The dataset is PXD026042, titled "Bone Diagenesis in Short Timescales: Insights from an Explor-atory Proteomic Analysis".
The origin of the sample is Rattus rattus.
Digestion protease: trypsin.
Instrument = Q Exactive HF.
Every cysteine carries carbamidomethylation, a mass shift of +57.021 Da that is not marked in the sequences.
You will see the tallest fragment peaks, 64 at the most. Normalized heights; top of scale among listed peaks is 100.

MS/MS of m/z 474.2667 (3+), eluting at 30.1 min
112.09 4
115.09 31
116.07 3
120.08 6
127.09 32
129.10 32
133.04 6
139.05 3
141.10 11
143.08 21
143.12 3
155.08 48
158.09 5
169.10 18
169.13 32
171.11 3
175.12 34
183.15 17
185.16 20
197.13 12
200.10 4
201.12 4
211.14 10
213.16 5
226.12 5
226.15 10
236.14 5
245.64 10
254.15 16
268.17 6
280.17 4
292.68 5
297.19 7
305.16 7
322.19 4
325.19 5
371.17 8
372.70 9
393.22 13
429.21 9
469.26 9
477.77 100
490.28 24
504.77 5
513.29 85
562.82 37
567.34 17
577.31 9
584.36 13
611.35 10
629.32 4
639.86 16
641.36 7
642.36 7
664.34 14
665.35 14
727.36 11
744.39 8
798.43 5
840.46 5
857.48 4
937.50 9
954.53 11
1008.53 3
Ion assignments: 175.12 y1, 584.36 y5, 292.68 y5++, 744.39 y6, 372.70 y6++, 857.48 y7, 954.53 y8, 477.77 y8++, 513.29 y9++, 562.82 y10++, 611.35 y11++, 639.86 y12++, 143.08 b2, 200.10 b3, 158.09 y1-NH3, 567.34 y5-NH3, 727.36 y6-NH3, 840.46 y7-NH3, 937.50 y8-NH3, 469.26 y8-NH3++, 504.77 y9-NH3++, 115.09 a2, 127.09 internal GP-CO, 141.10 internal AP-CO, 143.12 internal VA-CO, 155.08 internal GP, 169.10 internal AP, 169.13 internal PV-CO, 171.11 internal VA, 183.15 internal PL-CO, 197.13 internal PV, 211.14 internal PL, 226.12 internal AGP, 254.15 internal GPV, 268.17 internal PVA, 325.19 internal AGPV, 371.17 internal PLC, 112.09 Imm-R-NH3, 133.04 Imm-C(cam)
Interpretation: AAGPVAPLCPGRVR 0.99
PTMs: only the fixed ones | Elemental formula: C61H105N21O16S | Calculated mass: 1419.7769 Da | Matched intensity: 75% | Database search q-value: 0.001 | Protein match: Alpha-2-HS-glycoprotein (Ahsg, P24090) | Precursor neutral mass: 1419.778 Da | Termini: one end was not made by the enzyme | Order taken from the database: P10-V13